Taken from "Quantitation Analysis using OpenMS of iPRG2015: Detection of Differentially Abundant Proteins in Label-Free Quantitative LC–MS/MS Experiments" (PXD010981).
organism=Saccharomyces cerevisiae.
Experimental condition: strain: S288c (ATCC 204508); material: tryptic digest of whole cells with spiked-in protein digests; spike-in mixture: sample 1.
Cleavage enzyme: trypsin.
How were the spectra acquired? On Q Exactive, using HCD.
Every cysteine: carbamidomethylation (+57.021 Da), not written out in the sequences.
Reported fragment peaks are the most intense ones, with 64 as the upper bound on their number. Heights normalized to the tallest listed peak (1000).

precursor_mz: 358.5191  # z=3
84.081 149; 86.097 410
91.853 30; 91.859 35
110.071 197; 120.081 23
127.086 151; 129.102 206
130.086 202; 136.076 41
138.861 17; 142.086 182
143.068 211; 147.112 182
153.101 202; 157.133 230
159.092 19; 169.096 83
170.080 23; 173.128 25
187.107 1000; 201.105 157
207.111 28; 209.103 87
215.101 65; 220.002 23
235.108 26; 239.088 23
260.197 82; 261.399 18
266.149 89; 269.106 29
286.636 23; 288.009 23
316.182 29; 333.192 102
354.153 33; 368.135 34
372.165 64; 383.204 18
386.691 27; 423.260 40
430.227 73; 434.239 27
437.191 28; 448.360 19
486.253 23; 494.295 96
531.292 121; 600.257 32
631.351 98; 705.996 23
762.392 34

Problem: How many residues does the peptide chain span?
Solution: 9 residues.

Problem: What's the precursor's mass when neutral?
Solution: Using (m/z − 1.00728) × 3, the mass is 1072.535 Da.

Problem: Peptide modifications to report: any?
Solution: None.

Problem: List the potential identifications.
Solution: DVPMHAYIK - 0.99

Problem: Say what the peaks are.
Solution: {"147.112": "y1", "260.197": "y2", "423.260": "y3", "494.295": "y4", "631.351": "y5", "316.182": "y5++", "762.392": "y6", "430.227": "y7++", "215.101": "b2", "129.102": "y1-H2O", "130.086": "y1-NH3", "187.107": "a2", "207.111": "int. AY-CO", "209.103": "int. HA", "235.108": "int. AY", "269.106": "int. MH", "372.165": "int. HAY", "437.191": "int. PMHA", "600.257": "int. PMHAY", "84.081": "imm(K-NH3)", "86.097": "imm(L/I)", "110.071": "imm(H)", "136.076": "imm(Y)"}

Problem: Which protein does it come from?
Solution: rRNA biogenesis protein RRP5 (RRP5, Q05022), residues 794 to 802.

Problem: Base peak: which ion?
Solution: m/z 187.107 is labelled a2, which refers to the first 2 residues (DV), charge 1+, minus CO.

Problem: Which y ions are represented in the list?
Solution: y1, y2, y3, y4, y5, y6 and y7.

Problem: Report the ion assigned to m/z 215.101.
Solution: The peak at m/z 215.101 is assigned to b2, which represents the first 2 residues (DV), charge 1+.